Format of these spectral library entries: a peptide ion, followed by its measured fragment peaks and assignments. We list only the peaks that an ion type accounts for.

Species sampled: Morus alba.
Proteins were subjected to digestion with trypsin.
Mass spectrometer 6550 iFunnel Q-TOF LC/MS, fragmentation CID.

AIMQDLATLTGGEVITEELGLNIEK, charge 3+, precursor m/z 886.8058
72.08: 0.62 [imm(V)],
86.10: 1.00 [imm(L/I)],
102.05: 0.18 [imm(E)],
157.13: 0.29 [a2],
185.13: 0.15 [b2],
276.15: 0.33 [y2],
360.14: 0.32 [TEE internal],
389.24: 0.22 [y3],
399.22: 0.14 [GEVI internal],
503.29: 0.14 [y4],
514.27: 0.18 [y9-NH3++],
559.25: 0.18 [b5],
573.30: 0.14 [y10++],
616.36: 0.34 [y5],
673.39: 1.00 [y6],
743.37: 0.44 [b7],
786.46: 0.22 [y7],
826.41: 0.13 [b8-H2O],
898.47: 0.13 [y8-NH3],
915.51: 0.26 [y8],
957.50: 0.17 [b9],
1044.55: 0.22 [y9],
1145.61: 0.33 [y10],
1258.68: 0.27 [y11],
1301.64: 0.26 [b13]
ID confidence: 0.99